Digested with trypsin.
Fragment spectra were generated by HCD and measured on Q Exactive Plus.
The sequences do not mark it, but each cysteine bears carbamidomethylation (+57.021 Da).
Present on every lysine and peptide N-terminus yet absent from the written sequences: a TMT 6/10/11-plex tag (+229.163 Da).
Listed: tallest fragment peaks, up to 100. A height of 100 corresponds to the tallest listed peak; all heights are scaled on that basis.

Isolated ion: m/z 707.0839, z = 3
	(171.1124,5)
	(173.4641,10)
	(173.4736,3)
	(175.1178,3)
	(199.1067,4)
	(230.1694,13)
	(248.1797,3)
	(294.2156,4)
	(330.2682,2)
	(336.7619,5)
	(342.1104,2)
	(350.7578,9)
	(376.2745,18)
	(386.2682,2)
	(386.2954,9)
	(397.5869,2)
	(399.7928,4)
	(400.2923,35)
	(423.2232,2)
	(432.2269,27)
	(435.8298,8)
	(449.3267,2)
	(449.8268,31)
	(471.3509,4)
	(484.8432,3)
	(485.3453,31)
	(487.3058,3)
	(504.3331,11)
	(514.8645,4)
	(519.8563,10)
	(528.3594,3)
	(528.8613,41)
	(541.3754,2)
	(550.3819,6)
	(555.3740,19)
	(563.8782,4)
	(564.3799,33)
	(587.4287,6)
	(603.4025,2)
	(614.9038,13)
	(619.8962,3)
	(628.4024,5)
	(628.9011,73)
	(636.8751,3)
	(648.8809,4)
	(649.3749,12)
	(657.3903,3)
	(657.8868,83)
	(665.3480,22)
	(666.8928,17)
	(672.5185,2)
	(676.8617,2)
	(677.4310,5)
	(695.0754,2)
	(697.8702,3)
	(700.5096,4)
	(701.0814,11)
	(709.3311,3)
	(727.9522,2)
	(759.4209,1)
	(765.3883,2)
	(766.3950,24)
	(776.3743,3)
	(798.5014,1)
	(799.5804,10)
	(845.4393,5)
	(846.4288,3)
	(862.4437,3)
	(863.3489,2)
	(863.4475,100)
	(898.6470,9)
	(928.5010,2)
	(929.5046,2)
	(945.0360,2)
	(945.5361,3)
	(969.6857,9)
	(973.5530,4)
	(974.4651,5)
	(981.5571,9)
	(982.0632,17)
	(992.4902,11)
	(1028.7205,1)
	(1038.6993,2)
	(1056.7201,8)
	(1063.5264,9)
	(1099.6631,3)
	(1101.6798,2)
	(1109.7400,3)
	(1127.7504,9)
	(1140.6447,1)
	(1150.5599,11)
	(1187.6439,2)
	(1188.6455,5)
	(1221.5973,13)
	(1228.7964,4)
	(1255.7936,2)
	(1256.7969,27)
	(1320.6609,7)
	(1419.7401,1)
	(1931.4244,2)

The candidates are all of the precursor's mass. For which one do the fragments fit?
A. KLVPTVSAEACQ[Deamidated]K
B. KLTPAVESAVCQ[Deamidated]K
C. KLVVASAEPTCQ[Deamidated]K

C, namely KLVVASAEPTCQ[Deamidated]K.

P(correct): 99%
Identified fragments:
171.1124  int VA
199.1067  int PT
230.1694  tag ion
294.2156  b1 2+
350.7578  b2 2+
376.2745  y1
400.2923  b3 2+
423.2232  y5-H2O 2+
432.2269  y5 2+
449.8268  b4 2+
485.3453  b5 2+
487.3058  y2-H2O
519.8563  b6-H2O 2+
528.8613  b6 2+
555.3740  b7-H2O 2+
564.3799  b7 2+
587.4287  b1
619.8962  b8-H2O 2+
628.9011  b8 2+
665.3480  y3
672.5185  a2
677.4310  b9 2+
700.5096  b2
701.0814  parent-H2O 3+
727.9522  b10 2+
766.3950  y4
799.5804  b3
845.4393  y5-H2O
846.4288  y5-NH3
863.4475  y5
898.6470  b4
969.6857  b5
992.4902  y6
1028.7205  a6
1038.6993  b6-H2O
1056.7201  b6
1063.5264  y7
1109.7400  b7-H2O
1127.7504  b7
1150.5599  y8
1221.5973  y9
1228.7964  a8
1256.7969  b8
1320.6609  y10
1419.7401  y11